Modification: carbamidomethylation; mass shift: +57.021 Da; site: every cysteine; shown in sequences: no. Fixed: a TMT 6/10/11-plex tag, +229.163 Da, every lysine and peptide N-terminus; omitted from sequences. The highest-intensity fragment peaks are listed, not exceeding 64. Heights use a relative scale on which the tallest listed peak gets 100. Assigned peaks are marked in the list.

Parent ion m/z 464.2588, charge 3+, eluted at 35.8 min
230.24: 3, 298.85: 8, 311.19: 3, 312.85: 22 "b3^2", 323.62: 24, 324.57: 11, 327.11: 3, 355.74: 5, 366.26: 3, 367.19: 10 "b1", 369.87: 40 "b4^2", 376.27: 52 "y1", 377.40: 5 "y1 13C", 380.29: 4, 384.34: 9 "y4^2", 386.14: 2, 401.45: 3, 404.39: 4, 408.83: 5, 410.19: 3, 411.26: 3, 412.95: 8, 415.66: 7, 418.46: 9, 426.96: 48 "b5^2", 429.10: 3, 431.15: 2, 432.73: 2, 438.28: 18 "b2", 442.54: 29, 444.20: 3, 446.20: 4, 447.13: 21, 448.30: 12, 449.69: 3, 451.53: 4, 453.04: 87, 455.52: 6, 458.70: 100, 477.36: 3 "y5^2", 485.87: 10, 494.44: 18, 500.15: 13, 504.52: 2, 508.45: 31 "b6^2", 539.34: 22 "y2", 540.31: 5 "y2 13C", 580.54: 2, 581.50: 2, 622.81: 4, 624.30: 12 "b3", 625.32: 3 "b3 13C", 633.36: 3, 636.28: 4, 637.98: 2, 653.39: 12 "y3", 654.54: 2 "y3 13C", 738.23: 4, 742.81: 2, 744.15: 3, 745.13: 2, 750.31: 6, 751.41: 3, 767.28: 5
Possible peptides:
1. HAWNNYK - 99%
Modifications: only the fixed ones | Formula: C59[13C]8H97N15[15N]2O15 | Theoretical neutral mass: 1389.7559 Da | Error: -1.0 ppm | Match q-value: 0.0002 | Protein: Mannosyl-oligosaccharide 1,2-alpha-mannosidase IA (MAN1A1, P33908) | Location: 205-211 | Organism: Homo sapiens

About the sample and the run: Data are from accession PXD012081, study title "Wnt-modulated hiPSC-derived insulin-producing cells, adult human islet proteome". The analysed material came from Homo sapiens. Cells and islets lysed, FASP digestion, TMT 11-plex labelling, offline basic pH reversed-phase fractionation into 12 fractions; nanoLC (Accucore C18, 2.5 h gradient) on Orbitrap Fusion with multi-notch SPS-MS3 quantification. Conditions of this sample: run type: fraction series; material: hiPSC-derived pancreatic endocrine cells and adult pancreatic islets (mixed in TMT pool); extract: basic pH reversed-phase peptide fraction. The peptides result from digestion with trypsin. The spectra come from Orbitrap Fusion, and fragmentation was by CID. Low-resolution MS/MS; allow 0.5 m/z on fragment masses.